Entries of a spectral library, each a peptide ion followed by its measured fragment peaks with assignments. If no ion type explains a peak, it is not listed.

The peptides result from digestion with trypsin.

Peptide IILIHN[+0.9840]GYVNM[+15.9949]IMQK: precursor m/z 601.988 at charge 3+
1214.551 11 <y(10)>
1150.558 10 <y(10)-CH4SO>
925.514 12 <b(8)>
780.371 20 <y(6)>
716.374 16 <y(6)-CH4SO>
676.307 27 <y(11)++>
644.309 17 <y(11)-CH4SO++>
519.295 10 <y(4)>
406.208 19 <y(3)>
364.235 13 <int(LIH)>
275.171 11 <y(2)>
258.144 20 <y(2)-NH3>
257.161 14 <y(2)-H2O>
227.175 33 <b(2)>
199.180 100 <a(2)>
147.113 50 <y(1)>
136.076 61 <imm. Y>
130.086 27 <y(1)-NH3>
129.102 88 <y(1)-H2O>
110.072 52 <imm. H>
104.053 10 <imm. M>
101.071 13 <imm. Q>
Estimated confidence: 0.95